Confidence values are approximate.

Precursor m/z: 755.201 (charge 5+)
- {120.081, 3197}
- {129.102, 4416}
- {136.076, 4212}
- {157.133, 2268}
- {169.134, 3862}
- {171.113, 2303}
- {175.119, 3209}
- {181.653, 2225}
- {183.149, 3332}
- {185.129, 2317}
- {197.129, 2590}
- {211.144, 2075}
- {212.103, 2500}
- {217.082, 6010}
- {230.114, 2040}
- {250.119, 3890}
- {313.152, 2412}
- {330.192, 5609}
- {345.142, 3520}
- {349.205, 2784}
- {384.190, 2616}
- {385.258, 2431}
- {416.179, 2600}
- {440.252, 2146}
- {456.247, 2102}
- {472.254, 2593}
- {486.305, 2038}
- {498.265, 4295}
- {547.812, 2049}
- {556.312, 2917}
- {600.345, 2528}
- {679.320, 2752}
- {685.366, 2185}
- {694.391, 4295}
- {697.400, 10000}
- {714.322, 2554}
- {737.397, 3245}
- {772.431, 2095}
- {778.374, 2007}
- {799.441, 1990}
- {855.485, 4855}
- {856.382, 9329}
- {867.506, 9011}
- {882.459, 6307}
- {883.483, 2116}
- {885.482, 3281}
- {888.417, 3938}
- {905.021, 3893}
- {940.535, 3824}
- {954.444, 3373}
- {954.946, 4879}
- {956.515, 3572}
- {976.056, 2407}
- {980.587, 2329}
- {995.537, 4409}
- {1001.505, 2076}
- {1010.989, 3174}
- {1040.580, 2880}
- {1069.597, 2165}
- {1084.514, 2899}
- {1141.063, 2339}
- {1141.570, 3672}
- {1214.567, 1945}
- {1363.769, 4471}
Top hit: NYADHIAEM(+15.99)GGRPPADPVIFLKPNTAIIGPNTPIR
Match confidence: 0.90
PTMs: oxidation on M9; Molecular formula: C169H267N47O49S; Calculated monoisotopic mass: 3770.9566 Da; Bonds covered: 14 of 34; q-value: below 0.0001; Protein's organism: Mycobacterium tuberculosis; Observed mass: 3770.969 Da
Peak identities: 120.081 imm(F) | 136.076 imm(Y) | 175.119 y1 | 250.119 a2 | 313.152 int PNT | 349.205 y6++ | 384.190 int PNTA | 385.258 y3 | 486.305 y4 | 600.345 y5 | 697.400 y6 | 714.322 b6 | 737.397 y7-NH3 | 856.382 b16++ | 867.506 y8 | 954.444 b18++ | 954.946 b18++ isotope | 980.587 y9 | 1010.989 b19++ | 1084.514 b20++ | 1141.063 b21++ | 1141.570 b21++ isotope | 1363.769 y13

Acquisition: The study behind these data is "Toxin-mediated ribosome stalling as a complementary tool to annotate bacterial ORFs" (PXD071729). Material from Mycobacterium tuberculosis H37Rv was analysed. Protease: trypsin. Spectra were acquired on Orbitrap Eclipse.